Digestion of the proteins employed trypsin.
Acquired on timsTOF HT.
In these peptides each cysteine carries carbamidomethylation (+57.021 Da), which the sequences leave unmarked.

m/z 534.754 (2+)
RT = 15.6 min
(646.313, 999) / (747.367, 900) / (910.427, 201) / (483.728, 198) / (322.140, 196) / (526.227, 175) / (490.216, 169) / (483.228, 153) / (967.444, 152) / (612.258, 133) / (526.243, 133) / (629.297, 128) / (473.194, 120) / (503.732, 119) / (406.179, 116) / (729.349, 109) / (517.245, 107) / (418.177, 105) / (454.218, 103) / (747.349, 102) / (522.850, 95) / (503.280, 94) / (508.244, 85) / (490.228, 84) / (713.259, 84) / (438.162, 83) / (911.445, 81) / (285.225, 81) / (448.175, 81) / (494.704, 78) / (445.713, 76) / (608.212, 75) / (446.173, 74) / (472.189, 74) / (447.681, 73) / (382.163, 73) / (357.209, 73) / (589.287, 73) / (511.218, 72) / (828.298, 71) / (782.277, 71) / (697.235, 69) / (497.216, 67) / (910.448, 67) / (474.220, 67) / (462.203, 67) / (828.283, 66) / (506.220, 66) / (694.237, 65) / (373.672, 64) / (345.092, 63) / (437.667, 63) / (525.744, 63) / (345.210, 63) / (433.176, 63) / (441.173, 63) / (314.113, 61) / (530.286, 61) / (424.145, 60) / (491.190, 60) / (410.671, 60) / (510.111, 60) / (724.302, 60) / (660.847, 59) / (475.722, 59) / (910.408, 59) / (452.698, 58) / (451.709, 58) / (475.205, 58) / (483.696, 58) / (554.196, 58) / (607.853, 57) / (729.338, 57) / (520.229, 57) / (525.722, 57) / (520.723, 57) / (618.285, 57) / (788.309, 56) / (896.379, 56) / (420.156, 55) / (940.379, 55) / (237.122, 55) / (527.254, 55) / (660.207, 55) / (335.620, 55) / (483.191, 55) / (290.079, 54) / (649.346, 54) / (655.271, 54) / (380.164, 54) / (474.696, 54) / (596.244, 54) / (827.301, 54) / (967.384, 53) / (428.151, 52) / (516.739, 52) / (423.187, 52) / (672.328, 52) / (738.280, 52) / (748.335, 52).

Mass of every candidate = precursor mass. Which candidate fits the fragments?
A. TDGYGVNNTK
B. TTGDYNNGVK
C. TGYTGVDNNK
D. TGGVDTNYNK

Candidate C: TGYTGVDNNK.

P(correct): 99%
Assigned peaks: b3 (322.140) | b4 (423.187) | b5-H2O (462.203) | y4-NH3 (473.194) | y9-NH3^2 (475.722) | y4 (490.228) | prec-H2O^2 (525.744) | prec-NH3^2 (526.243) | y5 (589.287) | y6-NH3 (629.297) | y6 (646.313) | y7-H2O (729.349) | y7 (747.367) | y8 (910.427) | y9 (967.444)